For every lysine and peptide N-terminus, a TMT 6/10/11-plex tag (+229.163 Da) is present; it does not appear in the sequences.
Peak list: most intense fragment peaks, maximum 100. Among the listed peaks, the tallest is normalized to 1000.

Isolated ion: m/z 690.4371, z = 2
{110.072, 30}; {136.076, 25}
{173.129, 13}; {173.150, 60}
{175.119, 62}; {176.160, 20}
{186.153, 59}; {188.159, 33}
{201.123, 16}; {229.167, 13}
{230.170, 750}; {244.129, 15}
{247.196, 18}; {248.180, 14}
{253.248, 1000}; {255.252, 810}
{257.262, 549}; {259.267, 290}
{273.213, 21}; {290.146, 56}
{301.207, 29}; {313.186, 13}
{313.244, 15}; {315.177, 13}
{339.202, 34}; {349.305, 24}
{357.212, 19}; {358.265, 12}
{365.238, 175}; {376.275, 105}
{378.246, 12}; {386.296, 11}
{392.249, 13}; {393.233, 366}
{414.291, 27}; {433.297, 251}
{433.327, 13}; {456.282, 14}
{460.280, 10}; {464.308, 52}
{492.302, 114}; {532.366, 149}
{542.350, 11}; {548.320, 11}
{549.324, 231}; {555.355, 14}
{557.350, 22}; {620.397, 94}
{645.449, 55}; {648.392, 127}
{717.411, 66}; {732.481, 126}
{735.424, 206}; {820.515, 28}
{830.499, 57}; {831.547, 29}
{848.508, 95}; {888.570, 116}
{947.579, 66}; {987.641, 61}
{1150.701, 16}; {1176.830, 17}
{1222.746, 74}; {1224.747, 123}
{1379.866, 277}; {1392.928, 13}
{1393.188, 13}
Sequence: YVGVSLVGK
Match confidence: secure, 99%
Other contenders: none found
Modifications: only the fixed ones
Elemental formula: C59[13C]8H112N12[15N]2O16
Theoretical neutral mass: 1378.8590 Da
Error: +0.5 ppm
Explained intensity: 50%
Protein: D-3-phosphoglycerate dehydrogenase (KIW84_065891, A0A9D4WGM7)
Species: Pisum sativum
Neutral mass: 1378.860 Da
Fragment annotation: immonium Y 136.076 | tag ion 230.170 | int(GVS) 244.129 | int(GVSL) 357.212 | y1-H2O 358.265 | a1 365.238 | y1 376.275 | b1 393.233 | y2 433.297 | a2 464.308 | b2 492.302 | y3 532.366 | b3 549.324 | a4 620.397 | y4 645.449 | b4 648.392 | b5-H2O 717.411 | y5 732.481 | b5 735.424 | a6 820.515 | b6-H2O 830.499 | y6 831.547 | b6 848.508 | y7 888.570 | b7 947.579 | y8 987.641 | precursor 1379.866

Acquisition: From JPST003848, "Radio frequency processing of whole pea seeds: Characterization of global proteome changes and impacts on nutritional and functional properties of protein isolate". Origin (species): Lathyrus oleraceus subsp. oleraceus. Sample conditions: material: seed protein isolate. The sample was digested using trypsin. Spectra were acquired on Q Exactive.